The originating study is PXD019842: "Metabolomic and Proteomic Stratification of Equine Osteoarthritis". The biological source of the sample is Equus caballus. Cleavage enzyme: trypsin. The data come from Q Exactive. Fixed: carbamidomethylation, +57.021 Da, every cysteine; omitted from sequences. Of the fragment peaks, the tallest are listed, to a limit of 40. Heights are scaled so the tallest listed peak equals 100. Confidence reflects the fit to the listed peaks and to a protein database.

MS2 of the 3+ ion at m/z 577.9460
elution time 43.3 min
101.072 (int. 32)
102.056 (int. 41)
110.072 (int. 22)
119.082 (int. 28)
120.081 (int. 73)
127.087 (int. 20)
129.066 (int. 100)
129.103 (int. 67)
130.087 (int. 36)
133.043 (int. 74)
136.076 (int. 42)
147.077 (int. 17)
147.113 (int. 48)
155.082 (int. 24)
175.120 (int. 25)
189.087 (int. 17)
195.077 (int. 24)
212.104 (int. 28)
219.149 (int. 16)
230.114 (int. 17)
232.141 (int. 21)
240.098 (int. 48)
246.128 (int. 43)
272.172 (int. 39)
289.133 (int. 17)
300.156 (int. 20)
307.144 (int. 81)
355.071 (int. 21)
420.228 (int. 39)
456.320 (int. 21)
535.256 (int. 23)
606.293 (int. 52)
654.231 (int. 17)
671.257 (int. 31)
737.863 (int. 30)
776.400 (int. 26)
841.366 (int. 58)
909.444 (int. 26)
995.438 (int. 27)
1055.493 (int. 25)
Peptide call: EQCDRLGPGIADLCK 99%
Mods: only the fixed ones
Elemental formula: C70H118N22O25S2
Calculated mass: 1730.8080 Da
Precursor error: +4.7 ppm
Explained intensity: 56%
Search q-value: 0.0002
From protein: Prosaposin (PSAP, F6YQM5)
Position in protein: 228-242
Precursor neutral mass: 1730.816 Da
Order taken from the database: E1-Q2, C3-P8, G9-I10
Peak identities:
* 147.113 = y1
* 307.144 = y2
* 420.228 = y3
* 535.256 = y4
* 606.293 = y5
* 776.400 = y7
* 737.863 = y13(2+)
* 129.103 = y1-18
* 130.087 = y1-17
* 289.133 = y2-18
* 240.098 = b2-18
* 671.257 = b5-18
* 841.366 = b7-18
* 995.438 = b9-18
* 102.056 = a1
* 230.114 = a2
* 212.104 = internal GPG
* 300.156 = internal IAD
* 101.072 = imm(Q)
* 133.043 = imm(C(cam))